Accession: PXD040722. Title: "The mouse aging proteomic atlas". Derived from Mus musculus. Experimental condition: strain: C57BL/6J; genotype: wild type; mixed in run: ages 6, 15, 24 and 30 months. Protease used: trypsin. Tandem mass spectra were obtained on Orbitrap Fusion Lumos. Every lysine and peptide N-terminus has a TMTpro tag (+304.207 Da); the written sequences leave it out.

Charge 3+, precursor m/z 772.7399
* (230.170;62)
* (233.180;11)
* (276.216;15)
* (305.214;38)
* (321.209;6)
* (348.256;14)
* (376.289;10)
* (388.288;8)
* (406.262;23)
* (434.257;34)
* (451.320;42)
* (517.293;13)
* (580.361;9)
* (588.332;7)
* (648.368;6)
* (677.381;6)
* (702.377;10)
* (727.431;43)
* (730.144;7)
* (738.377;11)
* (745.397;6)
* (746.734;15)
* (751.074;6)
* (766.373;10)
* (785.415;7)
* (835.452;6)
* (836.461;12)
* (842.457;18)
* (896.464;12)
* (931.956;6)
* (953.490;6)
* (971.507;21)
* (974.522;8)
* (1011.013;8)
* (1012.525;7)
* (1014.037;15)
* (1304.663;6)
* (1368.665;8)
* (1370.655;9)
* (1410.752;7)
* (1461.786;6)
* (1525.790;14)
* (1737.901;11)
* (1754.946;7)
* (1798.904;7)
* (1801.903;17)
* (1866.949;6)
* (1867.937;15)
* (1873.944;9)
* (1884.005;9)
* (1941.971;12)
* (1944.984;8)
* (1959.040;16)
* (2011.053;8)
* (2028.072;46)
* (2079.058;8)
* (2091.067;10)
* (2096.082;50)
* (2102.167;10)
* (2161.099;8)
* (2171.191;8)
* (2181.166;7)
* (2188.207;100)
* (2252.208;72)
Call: EM[Oxidation]ANM[Oxidation]KEDFEK - 0.99
Chemical formula: C81[13C]21H165N17[15N]6O32S2; Mass error: +0.8 ppm; Intensity explained: 32%; Bonds covered: 7 of 10; Species: Mus musculus; Order not fixed by the main ion series: M2-N4, M5-K6
Matched peaks:
305.214	intact tag
406.262	a1
434.257	b1
451.320	y1
517.293	b2-CH4SO
580.361	y2
588.332	b3-CH4SO
677.381	KED internal
702.377	b4-CH4SO
727.431	y3
738.377	a4
766.373	b4
842.457	y4
953.490	y5-H2O
971.507	y5
1410.752	b7-CH4SO
1525.790	b8-CH4SO
1801.903	b10-CH4SO